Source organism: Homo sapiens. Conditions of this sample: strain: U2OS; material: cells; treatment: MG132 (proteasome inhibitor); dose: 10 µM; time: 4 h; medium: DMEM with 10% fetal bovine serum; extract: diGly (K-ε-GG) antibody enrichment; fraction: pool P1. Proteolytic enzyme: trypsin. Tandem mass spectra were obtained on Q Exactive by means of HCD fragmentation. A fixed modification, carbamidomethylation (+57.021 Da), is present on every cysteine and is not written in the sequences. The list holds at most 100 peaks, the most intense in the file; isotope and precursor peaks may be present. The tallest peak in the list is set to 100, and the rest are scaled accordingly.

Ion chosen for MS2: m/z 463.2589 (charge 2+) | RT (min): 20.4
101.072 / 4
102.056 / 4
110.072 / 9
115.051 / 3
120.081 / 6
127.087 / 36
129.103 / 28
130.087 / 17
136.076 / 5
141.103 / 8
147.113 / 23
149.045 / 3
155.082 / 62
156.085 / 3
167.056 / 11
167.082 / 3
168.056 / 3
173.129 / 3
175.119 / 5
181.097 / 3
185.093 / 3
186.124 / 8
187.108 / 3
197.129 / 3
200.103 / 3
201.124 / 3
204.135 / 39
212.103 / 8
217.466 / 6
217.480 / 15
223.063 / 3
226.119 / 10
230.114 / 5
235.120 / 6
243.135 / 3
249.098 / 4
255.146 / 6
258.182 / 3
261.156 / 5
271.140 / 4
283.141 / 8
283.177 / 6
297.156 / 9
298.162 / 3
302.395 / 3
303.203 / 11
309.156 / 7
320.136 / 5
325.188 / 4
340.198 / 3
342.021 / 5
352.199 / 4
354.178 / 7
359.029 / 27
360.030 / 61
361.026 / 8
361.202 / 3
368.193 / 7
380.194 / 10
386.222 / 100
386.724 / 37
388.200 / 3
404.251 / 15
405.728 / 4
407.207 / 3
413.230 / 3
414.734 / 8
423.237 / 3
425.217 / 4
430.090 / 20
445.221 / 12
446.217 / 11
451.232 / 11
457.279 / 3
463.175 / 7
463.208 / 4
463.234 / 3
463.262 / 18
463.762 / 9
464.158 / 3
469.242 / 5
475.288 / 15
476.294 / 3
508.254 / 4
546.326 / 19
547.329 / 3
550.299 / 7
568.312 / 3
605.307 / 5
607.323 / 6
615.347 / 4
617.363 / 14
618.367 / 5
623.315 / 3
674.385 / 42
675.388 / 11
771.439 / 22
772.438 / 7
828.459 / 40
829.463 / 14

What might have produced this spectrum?
PGPGAAATVGK (99%)

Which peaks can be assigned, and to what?
ion	m/z
a2	127.087
y1-H2O	129.103
y1-NH3	130.087
y1	147.113
b2	155.082
b2 isotope	156.085
int TV-CO	173.129
y2-H2O	186.124
y2-NH3	187.108
int GAA	200.103
int TV	201.124
y2	204.135
int GPG	212.103
int PGA	226.119
int GAAA	271.140
int GPGA	283.141
int PGAA	297.156
int PGAA isotope	298.162
y3	303.203
b4	309.156
a5	352.199
int PGAAA	368.193
b5	380.194
y9(2+)	386.222
y9(2+) isotope	386.724
y4	404.251
y10-H2O(2+)	405.728
y10(2+)	414.734
a6	423.237
b6	451.232
y5-H2O	457.279
p(2+)	463.262
p(2+) isotope	463.762
int PGAAAT	469.242
y5	475.288
y5 isotope	476.294
y6	546.326
y6 isotope	547.329
b8-H2O	605.307
y7	617.363
y7 isotope	618.367
b8	623.315
y8	674.385
y8 isotope	675.388
y9	771.439
y9 isotope	772.438
y10	828.459
y10 isotope	829.463

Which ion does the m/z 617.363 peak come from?
The signal at m/z 617.363 corresponds to y7, namely the last 7 residues (AAATVGK), charge 1+.

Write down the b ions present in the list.
b2, b4, b5, b6 and b8.